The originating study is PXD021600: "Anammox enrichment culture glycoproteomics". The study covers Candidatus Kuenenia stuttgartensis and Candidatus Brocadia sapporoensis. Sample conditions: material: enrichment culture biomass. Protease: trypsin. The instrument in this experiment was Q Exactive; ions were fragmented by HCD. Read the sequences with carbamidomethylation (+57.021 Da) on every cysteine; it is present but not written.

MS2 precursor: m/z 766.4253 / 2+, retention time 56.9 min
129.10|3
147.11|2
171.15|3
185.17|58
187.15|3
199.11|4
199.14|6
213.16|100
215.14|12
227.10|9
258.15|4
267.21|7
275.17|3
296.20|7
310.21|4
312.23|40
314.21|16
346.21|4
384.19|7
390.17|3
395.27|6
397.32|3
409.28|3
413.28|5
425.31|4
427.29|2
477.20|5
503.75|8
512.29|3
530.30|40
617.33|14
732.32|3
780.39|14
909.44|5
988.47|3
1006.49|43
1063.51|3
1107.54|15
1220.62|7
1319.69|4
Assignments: 147.11 y1, 275.17 y2, 346.21 y3, 530.30 y5, 617.33 y6, 780.39 y7, 909.44 y8, 1006.49 y9, 503.75 y9^2, 1107.54 y10, 1220.62 y11, 1319.69 y12, 213.16 b2, 312.23 b3, 425.31 b4, 129.10 y1-H2O, 258.15 y2-NH3, 512.29 y5-H2O, 988.47 y9-H2O, 185.17 a2, 397.32 a4, 171.15 int. VV-CO, 187.15 int. IT-CO, 199.11 int. TP, 199.14 int. VV, 215.14 int. IT, 227.10 int. PE, 296.20 int. VIT-H2O, 314.21 int. VIT, 384.19 int. PSAQ, 390.17 int. PEY, 413.28 int. VVIT, 477.20 int. PEYS
Peptide call: IVVITPEYSPSAQK (50%); or LVVITPEYSPSAQK (50%)
I/L variants: identical fragment masses.
Measured neutral mass: 1530.836 Da